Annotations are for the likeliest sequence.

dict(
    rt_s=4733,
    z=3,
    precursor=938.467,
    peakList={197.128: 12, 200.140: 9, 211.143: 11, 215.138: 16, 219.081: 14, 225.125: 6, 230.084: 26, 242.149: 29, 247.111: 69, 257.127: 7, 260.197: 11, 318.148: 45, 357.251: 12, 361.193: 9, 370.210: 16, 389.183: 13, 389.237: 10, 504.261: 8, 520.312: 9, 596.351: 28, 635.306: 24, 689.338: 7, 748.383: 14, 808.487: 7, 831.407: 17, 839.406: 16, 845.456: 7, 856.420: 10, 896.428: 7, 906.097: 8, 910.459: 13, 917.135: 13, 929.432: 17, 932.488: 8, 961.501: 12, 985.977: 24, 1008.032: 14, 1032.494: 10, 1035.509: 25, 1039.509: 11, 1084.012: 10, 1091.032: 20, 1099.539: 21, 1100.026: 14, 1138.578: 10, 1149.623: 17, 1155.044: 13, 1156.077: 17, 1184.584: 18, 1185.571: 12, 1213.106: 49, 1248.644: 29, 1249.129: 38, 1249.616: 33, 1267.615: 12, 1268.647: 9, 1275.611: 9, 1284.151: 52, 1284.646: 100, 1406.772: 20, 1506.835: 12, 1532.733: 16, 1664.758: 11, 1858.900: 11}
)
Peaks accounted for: 260.197 (y2), 389.237 (y3), 504.261 (y4), 635.306 (y5), 748.383 (y6), 1039.509 (y8), 1138.578 (y9), 1267.615 (y10), 1532.733 (y12), 929.432 (y15²⁺), 985.977 (y16²⁺), 1035.509 (y17²⁺), 1099.539 (y18²⁺), 1156.077 (y19²⁺), 1184.584 (y20²⁺), 1213.106 (y21²⁺), 1284.151 (y23²⁺), 247.111 (b2), 318.148 (b3), 389.183 (b4), 1249.616 (y10-H2O), 689.338 (y11-H2O²⁺), 1091.032 (y18-NH3²⁺), 1275.611 (y23-NH3²⁺), 917.135 (precursor-CH4SO³⁺), 219.081 (internal M(ox)A), 242.149 (internal LQ), 1284.646 (y23²⁺ 13C)
Candidate: VM(ox)AAGGLQVLGHMHQEVYQIMDEIK 99%
Share of listed intensity explained: 59%
Bond coverage: 18 of 24
From protein: Alanine--glyoxylate aminotransferase (AGXT, A7MBF1)
Protein positions: 59-83
Protein's organism: Bos taurus
Observed mass: 2812.379 Da
Residues the ladder does not order: V1-M2, G11-M13, H14-Q15, Y18-Q19, I24-K25

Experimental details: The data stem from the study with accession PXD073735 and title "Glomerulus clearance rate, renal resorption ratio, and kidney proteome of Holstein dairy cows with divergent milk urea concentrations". The sample under study is from Bos taurus. Sample conditions: strain: German Holstein; material: kidney cortex and medulla; medium: total mixed ration, 15% crude protein. The protein sample was treated with trypsin for digestion. Acquisition was done on Q Exactive HF.